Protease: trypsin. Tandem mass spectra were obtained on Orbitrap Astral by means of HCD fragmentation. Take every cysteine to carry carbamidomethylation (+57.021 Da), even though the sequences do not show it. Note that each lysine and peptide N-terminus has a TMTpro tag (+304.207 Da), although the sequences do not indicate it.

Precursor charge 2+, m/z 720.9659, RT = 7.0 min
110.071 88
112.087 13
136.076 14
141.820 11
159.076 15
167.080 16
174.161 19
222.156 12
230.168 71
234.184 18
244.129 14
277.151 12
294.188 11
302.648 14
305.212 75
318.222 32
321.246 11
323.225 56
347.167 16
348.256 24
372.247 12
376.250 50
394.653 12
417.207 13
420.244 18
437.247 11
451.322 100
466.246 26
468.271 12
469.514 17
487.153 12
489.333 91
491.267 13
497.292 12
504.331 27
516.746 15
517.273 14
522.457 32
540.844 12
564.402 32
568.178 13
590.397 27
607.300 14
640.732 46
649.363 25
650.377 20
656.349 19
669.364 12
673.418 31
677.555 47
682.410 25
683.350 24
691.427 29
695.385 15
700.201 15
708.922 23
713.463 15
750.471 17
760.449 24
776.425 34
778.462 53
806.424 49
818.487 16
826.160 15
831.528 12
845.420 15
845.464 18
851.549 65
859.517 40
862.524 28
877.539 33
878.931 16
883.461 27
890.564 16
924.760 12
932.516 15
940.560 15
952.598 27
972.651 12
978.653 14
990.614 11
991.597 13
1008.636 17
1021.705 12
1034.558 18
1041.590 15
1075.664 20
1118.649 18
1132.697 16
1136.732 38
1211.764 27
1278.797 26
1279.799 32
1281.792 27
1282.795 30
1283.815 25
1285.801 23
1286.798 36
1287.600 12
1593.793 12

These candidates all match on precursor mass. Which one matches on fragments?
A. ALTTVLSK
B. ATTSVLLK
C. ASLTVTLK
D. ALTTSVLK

Best fit: D
Matched b and y ions: 7 for A, 5 for B, 6 for C and 9 for D.

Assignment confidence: 0.99
Matched peaks: [(305.212, "tag ion"), (348.256, "a1"), (376.250, "b1"), (451.322, "y1"), (489.333, "b2"), (564.402, "y2"), (673.418, "b4-H2O"), (691.427, "b4"), (750.471, "a5"), (760.449, "b5-H2O"), (778.462, "b5"), (851.549, "y5"), (859.517, "b6-H2O"), (952.598, "y6"), (990.614, "b7")]